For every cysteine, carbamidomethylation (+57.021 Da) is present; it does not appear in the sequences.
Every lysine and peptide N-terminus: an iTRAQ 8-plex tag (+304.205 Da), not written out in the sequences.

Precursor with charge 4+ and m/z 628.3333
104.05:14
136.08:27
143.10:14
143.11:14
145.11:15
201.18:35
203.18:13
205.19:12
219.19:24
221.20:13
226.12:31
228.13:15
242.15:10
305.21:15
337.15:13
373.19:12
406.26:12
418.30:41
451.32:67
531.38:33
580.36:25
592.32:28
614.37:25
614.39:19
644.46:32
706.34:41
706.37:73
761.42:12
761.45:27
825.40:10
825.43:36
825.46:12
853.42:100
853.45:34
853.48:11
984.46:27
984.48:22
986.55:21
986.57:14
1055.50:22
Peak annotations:
| m/z | ion |
|---|---|
| 451.32 | y1 +K |
| 614.39 | y2 +Y |
| 761.45 | y3 +F |
| 986.57 | y5 +PQ |
| 406.26 | b1 +T |
| 592.32 | b3 +AD |
| 706.37 | b5 +GG |
| 853.42 | b6 +F |
| 984.48 | b7 +M |
| 1055.50 | b8 +A |
| 226.12 | PQ internal |
| 228.13 | AVG internal |
| 242.15 | GAI internal |
| 373.19 | PQF internal |
| 104.05 | immonium M |
| 136.08 | immonium Y |
| 305.21 | intact tag |
ID: TADGGFMAVGAIEPQFYK (99%)
Mods: only the fixed ones
Molecular formula: C101[13C]14H176N26[15N]2O32S
Calculated monoisotopic mass: 2509.3137 Da
Share of listed intensity explained: 50%
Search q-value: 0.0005
Protein: Alpha-methylacyl-CoA racemase (SLC45A2, A0ABI7Y157)
Protein positions: 225-242
Protein's organism: Felis catus
Measured neutral mass: 2509.304 Da
Order not shown by the fragments: A2-D3, V9-E13, P14-Q15

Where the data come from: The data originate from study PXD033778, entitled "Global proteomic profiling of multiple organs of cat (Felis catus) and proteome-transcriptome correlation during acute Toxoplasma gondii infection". Sample from Felis catus. The digesting enzyme was trypsin. The data come from TripleTOF 5600.